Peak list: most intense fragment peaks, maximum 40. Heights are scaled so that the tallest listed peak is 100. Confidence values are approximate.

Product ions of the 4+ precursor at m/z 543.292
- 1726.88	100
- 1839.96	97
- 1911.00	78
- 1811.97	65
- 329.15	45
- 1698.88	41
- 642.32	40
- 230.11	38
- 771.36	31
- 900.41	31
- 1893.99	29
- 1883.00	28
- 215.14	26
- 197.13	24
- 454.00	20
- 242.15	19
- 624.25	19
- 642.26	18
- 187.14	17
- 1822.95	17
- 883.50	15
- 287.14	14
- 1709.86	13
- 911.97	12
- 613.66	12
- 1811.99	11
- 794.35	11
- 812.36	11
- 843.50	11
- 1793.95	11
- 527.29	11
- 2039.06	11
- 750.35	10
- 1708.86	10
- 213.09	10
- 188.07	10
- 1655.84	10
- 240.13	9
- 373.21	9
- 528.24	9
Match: QRLEDEEKDKVREAIAQL
Estimated probability: 99%
Molecular formula: C91H156N28O33; Theoretical neutral mass: 2169.1390 Da; Backbone bonds with an ion: 9 of 17; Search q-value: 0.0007; From protein: Uncharacterized protein B0035.15 (B0035.15, Q17439); Observed mass: 2169.139 Da; Order taken from the database: Q1-E4, K8-E13
Explained peaks: 1726.88 -> b14; 1839.96 -> b15; 1911.00 -> b16; 1811.97 -> a15; 1698.88 -> a14; 642.32 -> b5; 771.36 -> b6; 900.41 -> b7; 1893.99 -> b16-NH3; 1883.00 -> a16; 242.15 -> y2-H2O; 1709.86 -> b14-NH3; 911.97 -> b15-NH3^2; 527.29 -> b4; 2039.06 -> b17; 1708.86 -> b14-H2O; 1655.84 -> b13

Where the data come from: Species: Caenorhabditis elegans. Proteolysis was carried out with chymotrypsin.